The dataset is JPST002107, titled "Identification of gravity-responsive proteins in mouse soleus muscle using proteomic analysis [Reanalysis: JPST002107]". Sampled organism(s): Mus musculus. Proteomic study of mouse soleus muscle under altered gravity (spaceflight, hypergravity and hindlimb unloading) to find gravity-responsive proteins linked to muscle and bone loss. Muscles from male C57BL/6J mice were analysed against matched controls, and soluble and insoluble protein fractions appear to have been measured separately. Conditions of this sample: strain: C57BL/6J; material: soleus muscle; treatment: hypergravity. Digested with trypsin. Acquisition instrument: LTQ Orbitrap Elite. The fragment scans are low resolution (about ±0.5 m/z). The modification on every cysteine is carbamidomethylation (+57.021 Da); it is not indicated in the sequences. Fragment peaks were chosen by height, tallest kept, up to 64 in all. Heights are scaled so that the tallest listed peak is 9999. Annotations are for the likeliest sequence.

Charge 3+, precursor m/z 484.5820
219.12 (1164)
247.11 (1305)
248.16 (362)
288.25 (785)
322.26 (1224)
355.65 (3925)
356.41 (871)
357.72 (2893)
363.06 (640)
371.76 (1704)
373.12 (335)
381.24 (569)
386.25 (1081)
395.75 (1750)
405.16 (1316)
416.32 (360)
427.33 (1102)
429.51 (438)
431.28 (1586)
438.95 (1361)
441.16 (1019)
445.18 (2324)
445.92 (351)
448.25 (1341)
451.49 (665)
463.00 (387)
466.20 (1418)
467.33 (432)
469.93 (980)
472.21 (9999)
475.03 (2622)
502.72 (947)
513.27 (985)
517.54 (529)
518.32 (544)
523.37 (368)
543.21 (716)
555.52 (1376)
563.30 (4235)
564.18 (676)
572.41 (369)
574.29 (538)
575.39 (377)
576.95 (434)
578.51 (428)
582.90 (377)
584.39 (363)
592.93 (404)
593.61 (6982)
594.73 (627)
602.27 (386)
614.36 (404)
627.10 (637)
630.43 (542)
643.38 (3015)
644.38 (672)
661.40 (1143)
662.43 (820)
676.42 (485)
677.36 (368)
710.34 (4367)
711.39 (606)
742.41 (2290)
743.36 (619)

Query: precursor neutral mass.
1450.724 Da, obtained as 3 × (m/z − 1.00728).

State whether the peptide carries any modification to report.
No modifications to list.

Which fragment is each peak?
mz,ion
288.25,y2
448.25,y3
563.30,y4
710.34,y5
355.65,y5^2+
405.16,y6^2+
469.93,y7^2+
513.27,y8^2+
427.33,b4
643.38,b6
322.26,b6^2+
742.41,b7
371.76,b7^2+
445.18,b8^2+
502.72,b9^2+
582.90,b10^2+
564.18,y4 isotope
644.38,b6 isotope
711.39,y5 isotope
743.36,b7 isotope

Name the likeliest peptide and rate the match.
AKNLSEVFDCIR
Certainty: very strong